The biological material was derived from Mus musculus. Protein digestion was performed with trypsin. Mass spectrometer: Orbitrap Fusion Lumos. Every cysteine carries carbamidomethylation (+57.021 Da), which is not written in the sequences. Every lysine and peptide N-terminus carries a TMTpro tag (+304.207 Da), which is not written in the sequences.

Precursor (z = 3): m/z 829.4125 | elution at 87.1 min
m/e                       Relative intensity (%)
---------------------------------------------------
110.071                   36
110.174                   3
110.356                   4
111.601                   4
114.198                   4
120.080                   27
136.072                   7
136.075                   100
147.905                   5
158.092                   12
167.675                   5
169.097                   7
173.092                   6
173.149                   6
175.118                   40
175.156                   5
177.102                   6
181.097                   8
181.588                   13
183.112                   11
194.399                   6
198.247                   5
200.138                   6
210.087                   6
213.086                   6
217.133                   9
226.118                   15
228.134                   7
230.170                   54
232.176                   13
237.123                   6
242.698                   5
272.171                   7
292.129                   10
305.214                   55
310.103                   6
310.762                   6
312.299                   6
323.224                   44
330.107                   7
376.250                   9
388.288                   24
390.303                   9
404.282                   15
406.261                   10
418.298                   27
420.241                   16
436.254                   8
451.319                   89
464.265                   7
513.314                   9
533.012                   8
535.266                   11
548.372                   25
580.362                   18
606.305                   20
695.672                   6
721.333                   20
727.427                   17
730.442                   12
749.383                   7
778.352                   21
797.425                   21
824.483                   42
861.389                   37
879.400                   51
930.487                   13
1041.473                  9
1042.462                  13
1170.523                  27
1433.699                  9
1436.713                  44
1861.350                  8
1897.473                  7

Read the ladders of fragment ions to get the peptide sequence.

With a charge of 3+, the precursor at m/z 829.4125 amounts to 2485.216 Da as a neutral molecule.

y series, C-terminal residue first, counted from water plus a proton (19.018):
y1 451.319: +432.301 = K(+304.21)
y2 580.362: +129.043 = E
y3 727.427: +147.065 = F
y4 824.483: +97.056 = P
Intact peptide (MH+) less the final y ion: 1661.74 = residues not identified by this step

b series (read from the N-terminus; start 1.007, a proton):
b1 420.241: +419.234 = D with the terminal +304.21
b2 535.266: +115.025 = tentatively D
b3 606.305: +71.039 = A
b4 721.333: +115.028 = D
b5 778.352: +57.019 = G
b6 879.400: +101.048 = T
b7 1042.462: +163.062 = Y
b8 1170.523: +128.061 = Q

Joining the ladders at b 1170.523 and y 824.483: 492.22 = residues not identified by this step

Together the steps give D(115.025 Da)ADGTYQ(492.22 Da)PFEK, with each open stretch written as its mass.

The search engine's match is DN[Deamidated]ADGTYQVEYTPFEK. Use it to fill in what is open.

N[Deamidated] weighs 115.027, for the gap of 115.025.
VEYT weighs 492.222, for the gap of 492.22.
Calculated mass 2485.215 Da; observed 2485.216 Da.

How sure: firm, 99%
Assignments: 120.080 [immonium F], 136.075 [immonium Y], 200.138 [int QV-CO], 228.134 [int QV], 292.129 [int YQ], 305.214 [tag ion], 420.241 [b1], 451.319 [y1], 535.266 [b2], 580.362 [y2], 606.305 [b3], 721.333 [b4], 727.427 [y3], 778.352 [b5], 824.483 [y4], 861.389 [b6-H2O], 879.400 [b6], 1042.462 [b7], 1170.523 [b8]